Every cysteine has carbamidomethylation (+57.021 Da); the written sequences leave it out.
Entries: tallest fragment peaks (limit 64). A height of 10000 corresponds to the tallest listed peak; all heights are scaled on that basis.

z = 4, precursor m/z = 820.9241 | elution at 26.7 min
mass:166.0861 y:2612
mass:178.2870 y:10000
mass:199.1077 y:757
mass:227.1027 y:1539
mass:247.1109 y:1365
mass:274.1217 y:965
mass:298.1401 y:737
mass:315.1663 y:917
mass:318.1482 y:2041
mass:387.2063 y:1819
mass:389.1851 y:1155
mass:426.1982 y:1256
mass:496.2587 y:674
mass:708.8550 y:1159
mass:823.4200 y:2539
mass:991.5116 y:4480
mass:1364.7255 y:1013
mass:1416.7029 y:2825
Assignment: VM(+15.99)AAIEEEPVRQPATLIPEAQPAPHQWQK
Probability: 0.60
Alternative assignments: anything else - 0.40
Neutral mass: 3279.667 Da
Ion assignments:
* 199.1077 = int EP-CO
* 227.1027 = int EP
* 247.1109 = b2
* 298.1401 = int PEA
* 318.1482 = b3
* 389.1851 = b4
* 426.1982 = int PEAQ
* 496.2587 = y8++
* 708.8550 = y12++
* 823.4200 = y6
* 991.5116 = y8
* 1416.7029 = y12

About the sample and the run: This sample is of Escherichia coli origin. Sample details: run type: fraction series; strain: K12; material: affinity pull-down eluate from cell lysate; genotype: SPA-tagged yacL; treatment: anti-FLAG pull-down, bait YacL; extract: sulfo-SDA crosslinked tryptic peptides, peptide size exclusion fraction; fraction: SEC fraction 06. The digesting enzyme was trypsin. The peptides were measured on Orbitrap Fusion Lumos.